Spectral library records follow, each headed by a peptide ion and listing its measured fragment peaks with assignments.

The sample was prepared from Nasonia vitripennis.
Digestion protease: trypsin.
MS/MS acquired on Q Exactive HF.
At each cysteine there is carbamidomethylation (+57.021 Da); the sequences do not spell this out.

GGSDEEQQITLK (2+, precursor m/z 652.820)
101.071	6	Q immonium
102.055	14	E immonium
110.071	34	?
115.050	6	b2
120.081	17	?
129.102	100	y1-H2O
130.086	14	y1-NH3
136.075	21	?
143.118	10	?
145.061	5	int(GS)
147.112	47	y1
171.113	10	?
175.119	16	?
184.071	6	b3-H2O
185.165	13	?
201.123	9	?
202.082	12	b3
203.066	5	int(SD)
209.139	5	?
214.928	5	?
215.139	13	int(IT)
237.134	22	?
242.149	10	int(QI)
245.075	6	int(DE)
260.196	19	y2
299.098	11	b4-H2O
301.187	14	?
317.109	10	b4
336.201	6	?
361.243	45	y3
474.329	14	y4
602.382	20	y5
644.333	5	?
713.422	6	y6-NH3
730.449	19	y6
763.356	15	?
859.483	28	y7
970.518	6	y8-H2O
988.530	18	y8
1103.556	11	y9
Conf.: almost certain, 99%

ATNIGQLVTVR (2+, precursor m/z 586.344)
84.081	11	?
86.097	35	L/I immonium
87.056	21	N immonium
110.071	8	?
120.081	12	?
129.102	15	?
136.075	20	?
145.096	8	a2
147.113	6	?
155.081	9	b2-H2O
157.133	6	?
159.091	6	?
173.092	11	b2
175.119	14	y1
183.148	5	?
186.123	5	?
200.139	24	int(NI-CO)
201.086	7	?
216.097	5	int(TN)
228.132	6	int(NI)
235.144	13	?
263.139	6	?
266.112	7	?
267.134	8	?
269.124	19	b3-H2O
287.134	26	b3
288.201	6	?
372.224	11	?
375.234	14	y3
474.303	12	y4
696.339	14	?
715.445	12	y6
727.416	12	?
753.429	6	?
772.466	100	y7
776.947	8	?
877.474	6	?
885.551	15	y8
909.465	5	?
999.597	12	y9
Conf.: almost certain, 99%

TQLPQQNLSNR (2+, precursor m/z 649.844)
110.071	15	?
115.087	6	?
119.081	13	?
120.081	30	?
129.102	51	?
130.086	7	?
136.075	15	?
147.112	12	?
159.091	13	?
169.133	6	?
175.119	14	y1
180.102	19	?
195.076	7	?
197.129	10	?
226.118	8	int(PQ)
230.113	97	b2
261.126	14	?
343.196	14	b3
470.231	7	y8-NH3 2+
478.748	31	y8 2+
535.292	12	y9 2+
577.273	15	?
586.320	14	?
603.316	6	y5
687.355	6	?
690.351	7	?
698.818	10	?
708.328	7	?
728.367	9	?
731.379	11	y6
756.336	7	?
758.393	9	?
776.365	9	?
792.366	21	?
837.860	7	?
907.391	7	?
956.489	100	y8
974.435	7	?
1038.430	11	?
1069.576	20	y9
Conf.: almost certain, 99%

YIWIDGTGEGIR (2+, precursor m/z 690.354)
110.071	8	?
120.081	34	?
129.102	15	?
130.065	7	?
132.080	7	?
136.075	57	Y immonium
147.111	5	?
159.091	81	W immonium
175.086	7	?
175.118	17	y1
187.085	7	?
187.143	8	?
200.139	6	?
215.137	6	?
219.149	16	?
228.134	9	?
244.165	9	?
247.144	9	?
249.159	81	a2
251.100	7	?
255.149	9	?
272.175	41	int(IW-CO)
274.118	8	?
277.154	29	b2
300.169	14	int(IW)
345.222	11	y3
398.165	6	?
463.232	17	b3
531.287	13	y5
543.761	8	y10-NH3 2+
602.268	7	?
804.382	100	y8
806.400	7	?
853.512	6	?
917.466	54	y9
993.434	8	?
1103.545	78	y10
1106.511	7	?
1203.534	9	?
1204.521	6	?
Conf.: almost certain, 99%

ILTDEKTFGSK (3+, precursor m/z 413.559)
86.097	100	L/I immonium
102.055	9	E immonium
120.081	18	F immonium
129.102	70	y1-H2O
130.086	17	y1-NH3
133.043	7	?
136.076	8	?
147.076	6	?
147.112	32	y1
171.076	20	?
183.112	11	?
187.143	5	int(LT-CO)
199.180	26	a2
201.122	6	?
207.112	43	?
215.138	6	int(LT)
217.082	7	int(TD)
227.175	10	b2
240.134	6	?
260.196	11	?
262.140	9	?
291.165	5	y3
389.707	11	y7-H2O 2+
398.711	6	y7 2+
408.253	7	?
444.718	10	?
456.225	7	y8 2+
469.286	11	?
488.236	17	?
497.744	6	y9-H2O 2+
499.796	5	?
506.750	27	y9 2+
539.282	11	y5
563.291	15	y10 2+
590.314	19	?
597.324	8	?
616.331	5	?
667.372	7	y6
796.411	7	y7
911.450	9	y8
Conf.: almost certain, 99%